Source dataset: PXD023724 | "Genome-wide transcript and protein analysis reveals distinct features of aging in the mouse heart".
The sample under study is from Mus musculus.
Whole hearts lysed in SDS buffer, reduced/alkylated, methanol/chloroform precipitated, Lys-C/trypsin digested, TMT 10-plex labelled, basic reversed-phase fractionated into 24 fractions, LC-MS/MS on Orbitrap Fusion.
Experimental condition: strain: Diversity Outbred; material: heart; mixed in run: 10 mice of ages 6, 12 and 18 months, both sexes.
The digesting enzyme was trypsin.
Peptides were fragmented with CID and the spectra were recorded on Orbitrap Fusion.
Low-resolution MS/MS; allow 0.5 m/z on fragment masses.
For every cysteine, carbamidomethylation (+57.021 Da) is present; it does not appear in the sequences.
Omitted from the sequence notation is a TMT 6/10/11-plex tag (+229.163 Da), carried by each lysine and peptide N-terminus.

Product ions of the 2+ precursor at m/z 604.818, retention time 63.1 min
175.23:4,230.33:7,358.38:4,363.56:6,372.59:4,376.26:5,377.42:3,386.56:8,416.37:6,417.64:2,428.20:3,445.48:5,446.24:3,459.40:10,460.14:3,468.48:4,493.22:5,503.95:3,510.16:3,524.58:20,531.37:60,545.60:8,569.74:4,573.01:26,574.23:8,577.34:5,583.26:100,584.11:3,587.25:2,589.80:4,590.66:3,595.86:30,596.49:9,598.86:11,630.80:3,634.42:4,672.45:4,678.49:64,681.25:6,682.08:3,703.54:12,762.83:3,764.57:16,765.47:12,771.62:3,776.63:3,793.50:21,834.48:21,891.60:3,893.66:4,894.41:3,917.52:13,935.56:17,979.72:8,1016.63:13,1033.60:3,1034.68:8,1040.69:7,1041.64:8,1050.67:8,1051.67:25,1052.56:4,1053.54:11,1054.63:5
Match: WDTAMTVR [99%]
Mods: only the fixed ones
Calculated mass: 1207.6222 Da
Backbone bonds with an ion: 7 of 7
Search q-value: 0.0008
Species: Mus musculus
Measured neutral mass: 1207.621 Da
Order taken from the database: none
Peak identities:
m/z 175.23: y1 +R
m/z 577.34: y5
m/z 678.49: y6 +T
m/z 793.50: y7 +D
m/z 416.37: b1 +W
m/z 531.37: b2 +D
m/z 703.54: b4 +TA
m/z 834.48: b5 +M
m/z 935.56: b6 +T
m/z 1034.68: b7 +V
m/z 358.38: y3-NH3
m/z 917.52: b6-H2O
m/z 1016.63: b7-H2O
m/z 595.86: parent-H2O++